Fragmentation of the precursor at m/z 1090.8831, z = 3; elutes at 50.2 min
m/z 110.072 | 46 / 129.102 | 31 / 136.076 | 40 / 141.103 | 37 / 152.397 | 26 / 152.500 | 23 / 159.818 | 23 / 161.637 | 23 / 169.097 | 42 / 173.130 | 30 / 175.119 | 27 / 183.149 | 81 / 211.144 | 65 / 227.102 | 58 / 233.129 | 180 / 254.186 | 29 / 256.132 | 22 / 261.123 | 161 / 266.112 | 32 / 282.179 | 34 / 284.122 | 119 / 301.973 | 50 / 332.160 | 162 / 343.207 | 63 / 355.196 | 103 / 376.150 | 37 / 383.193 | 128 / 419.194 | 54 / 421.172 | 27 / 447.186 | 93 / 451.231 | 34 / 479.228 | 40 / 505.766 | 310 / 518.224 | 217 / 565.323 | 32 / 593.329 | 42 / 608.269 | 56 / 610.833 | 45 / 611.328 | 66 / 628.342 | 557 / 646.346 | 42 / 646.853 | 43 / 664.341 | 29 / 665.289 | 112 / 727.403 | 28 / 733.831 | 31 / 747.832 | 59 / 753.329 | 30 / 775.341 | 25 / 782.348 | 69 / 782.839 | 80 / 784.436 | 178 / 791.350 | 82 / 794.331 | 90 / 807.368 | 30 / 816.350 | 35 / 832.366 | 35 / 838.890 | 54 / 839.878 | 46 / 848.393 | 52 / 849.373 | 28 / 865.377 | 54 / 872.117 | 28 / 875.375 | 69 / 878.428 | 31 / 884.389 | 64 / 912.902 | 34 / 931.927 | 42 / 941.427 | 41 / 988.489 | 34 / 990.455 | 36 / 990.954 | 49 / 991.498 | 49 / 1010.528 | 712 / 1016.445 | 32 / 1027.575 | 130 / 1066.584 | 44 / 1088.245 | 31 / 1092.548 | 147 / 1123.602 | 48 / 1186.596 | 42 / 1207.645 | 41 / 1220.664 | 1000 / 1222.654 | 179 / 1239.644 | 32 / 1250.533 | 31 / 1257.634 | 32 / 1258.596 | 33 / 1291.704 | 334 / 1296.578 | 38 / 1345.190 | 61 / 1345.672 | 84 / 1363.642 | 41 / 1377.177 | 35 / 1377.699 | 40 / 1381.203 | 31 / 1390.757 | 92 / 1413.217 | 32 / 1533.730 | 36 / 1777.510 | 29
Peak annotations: 175.119 [y1], 343.207 [y3], 628.342 [y6], 727.403 [y7], 784.436 [y8], 1010.528 [y10], 505.766 [y10(2+)], 1123.602 [y11], 1220.664 [y12], 610.833 [y12(2+)], 1291.704 [y13], 646.346 [y13(2+)], 1390.757 [y14], 1377.177 [y26(2+)], 284.122 [b3], 447.186 [b4], 518.224 [b5], 665.289 [b6], 794.331 [b7], 865.377 [b8], 1296.578 [b11], 884.389 [b16(2+)], 990.455 [b18(2+)], 1345.190 [y26-CH4SO(2+)], 266.112 [b3-H2O], 832.366 [b15-NH3(2+)], 875.375 [b16-H2O(2+)], 931.927 [b17-H2O(2+)], 256.132 [a3], 419.194 [a4], 141.103 [AP-CO internal], 169.097 [AP internal], 183.149 [PL-CO internal], 211.144 [PL internal], 227.102 [PE internal], 233.129 [PY-CO internal], 261.123 [PY internal], 282.179 [APL internal], 332.160 [PYA internal], 376.150 [DPY internal], 383.193 [PEGV internal], 479.228 [PYAF internal], 593.329 [PLPEGV internal], 608.269 [PYAFE internal], 136.076 [imm(Y)], 646.853 [y13(2+) iso1], 990.954 [b18(2+) iso1]
Interpretation: ADPYAFEAQM(ox)RPDTASLVAPLPEGVPSTPAR, secure
Calculated mass: 3269.6027 Da | Matched intensity: 70% | Observed mass: 3269.627 Da | Residues whose order the peaks leave open: A1-P3, Q9-R11, P12-S16, P22-E23, P26-T28, P29-A30

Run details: Proteins were cut into peptides with trypsin. Which instrument and fragmentation? Q Exactive and HCD.